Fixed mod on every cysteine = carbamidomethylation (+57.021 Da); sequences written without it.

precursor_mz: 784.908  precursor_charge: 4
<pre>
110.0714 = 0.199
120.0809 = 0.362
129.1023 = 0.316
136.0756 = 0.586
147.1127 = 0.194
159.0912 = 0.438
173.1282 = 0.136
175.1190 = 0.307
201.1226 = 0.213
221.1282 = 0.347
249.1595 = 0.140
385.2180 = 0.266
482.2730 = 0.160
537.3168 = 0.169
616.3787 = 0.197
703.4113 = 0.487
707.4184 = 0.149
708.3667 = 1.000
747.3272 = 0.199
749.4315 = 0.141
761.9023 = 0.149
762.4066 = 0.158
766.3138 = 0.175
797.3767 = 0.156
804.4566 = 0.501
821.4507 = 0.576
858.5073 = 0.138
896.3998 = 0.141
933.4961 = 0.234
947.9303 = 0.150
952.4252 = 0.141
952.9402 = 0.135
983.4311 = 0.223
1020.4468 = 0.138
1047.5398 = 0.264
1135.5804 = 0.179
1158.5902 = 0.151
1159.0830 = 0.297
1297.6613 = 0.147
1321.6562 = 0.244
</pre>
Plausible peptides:
1. RVEPPELPEDLKHWISYNETSSQLLR (prob. 0.90)
Mods: none
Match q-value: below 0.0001
Protein match: Protein THEM6 (Them6, Q80ZW2)
Species: Mus musculus
Residues whose order the peaks leave open: R1-E3, P5-E6, P8-E9, D10-N18, S22-L25
Peak assignments:
110.0714 → immonium H
120.0809 → b2-NH3²⁺
136.0756 → immonium Y
159.0912 → immonium W
173.1282 → int IS-CO
175.1190 → y1
201.1226 → int IS
385.2180 → b3
482.2730 → b4
616.3787 → y5
703.4113 → y6
708.3667 → b6
761.9023 → b13-H2O²⁺
762.4066 → b13-NH3²⁺
804.4566 → y7
821.4507 → b7
933.4961 → y8
1047.5398 → b9
1158.5902 → y19²⁺
1159.0830 → y19²⁺ M+1

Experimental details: Sample: Mus musculus. The protein sample was treated with trypsin for digestion.